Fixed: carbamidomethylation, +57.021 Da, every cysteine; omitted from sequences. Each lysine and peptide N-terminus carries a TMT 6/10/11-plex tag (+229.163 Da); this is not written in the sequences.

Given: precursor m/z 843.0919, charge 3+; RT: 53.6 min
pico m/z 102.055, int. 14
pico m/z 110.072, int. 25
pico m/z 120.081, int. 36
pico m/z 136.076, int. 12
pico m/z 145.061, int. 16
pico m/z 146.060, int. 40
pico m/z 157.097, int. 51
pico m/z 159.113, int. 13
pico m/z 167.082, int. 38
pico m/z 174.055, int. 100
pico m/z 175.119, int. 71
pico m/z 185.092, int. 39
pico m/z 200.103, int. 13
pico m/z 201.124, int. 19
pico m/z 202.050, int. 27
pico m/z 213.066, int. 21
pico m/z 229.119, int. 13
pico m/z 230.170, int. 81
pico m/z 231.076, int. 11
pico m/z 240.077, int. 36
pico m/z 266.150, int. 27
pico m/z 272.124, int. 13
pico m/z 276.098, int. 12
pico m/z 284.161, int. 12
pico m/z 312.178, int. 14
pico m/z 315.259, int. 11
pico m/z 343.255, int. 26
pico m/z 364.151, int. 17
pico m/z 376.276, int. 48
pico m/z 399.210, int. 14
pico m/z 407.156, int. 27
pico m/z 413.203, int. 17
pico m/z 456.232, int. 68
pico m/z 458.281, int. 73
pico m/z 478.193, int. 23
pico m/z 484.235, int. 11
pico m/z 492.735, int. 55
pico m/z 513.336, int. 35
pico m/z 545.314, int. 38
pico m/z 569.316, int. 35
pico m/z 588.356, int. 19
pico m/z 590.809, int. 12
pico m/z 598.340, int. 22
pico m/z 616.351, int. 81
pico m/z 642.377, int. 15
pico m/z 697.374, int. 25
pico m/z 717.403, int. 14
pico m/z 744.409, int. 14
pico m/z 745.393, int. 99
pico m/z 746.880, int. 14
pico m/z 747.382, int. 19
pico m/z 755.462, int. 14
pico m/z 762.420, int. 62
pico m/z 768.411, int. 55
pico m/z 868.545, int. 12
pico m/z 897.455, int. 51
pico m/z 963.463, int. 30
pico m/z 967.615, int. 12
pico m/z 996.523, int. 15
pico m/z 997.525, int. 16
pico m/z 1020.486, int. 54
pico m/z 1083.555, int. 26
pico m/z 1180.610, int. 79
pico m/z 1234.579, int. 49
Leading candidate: IDSAEW[Dioxidation]GVDLPSVEAQLGSHR, probability 90%
PTMs: dioxidation on W6
Matched intensity: 67%
Bond coverage: 19 of 20
Peak identities:
ion	m/z
immonium E	102.06
immonium H	110.07
internal GS	145.06
internal GV	157.10
internal PS-H2O	167.08
y1	175.12
internal PS	185.09
internal AQ	200.10
internal DL-CO	201.12
internal DL	229.12
tag ion	230.17
internal PSV-H2O	266.15
internal GVD	272.12
internal W[Dioxidation]G	276.10
internal PSV	284.16
y2	312.18
a1	315.26
b1	343.26
y3	399.21
internal DLPS	413.20
y4	456.23
b2	458.28
b3	545.31
y5	569.32
a4	588.36
y11++	590.81
b4-H2O	598.34
b4	616.35
y6	697.37
a5	717.40
b5	745.39
y7	768.41
y8	897.46
b6	963.46
y9	996.52
y9 iso1	997.53
b7	1020.49
y10	1083.56
y11	1180.61
b9	1234.58

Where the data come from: The analysed material came from Mus musculus. Sample details: strain: C57BL/6 background; material: tibialis anterior muscle; health: mixed: healthy and Duchenne muscular dystrophy models; time: 80 weeks of age; multiplexed genotypes: wild type, mdx, mdx52 (3 mice each); fraction: IEF fraction 34. Digest: trypsin. Mass spectrometer: Q Exactive. Fragmentation method: HCD.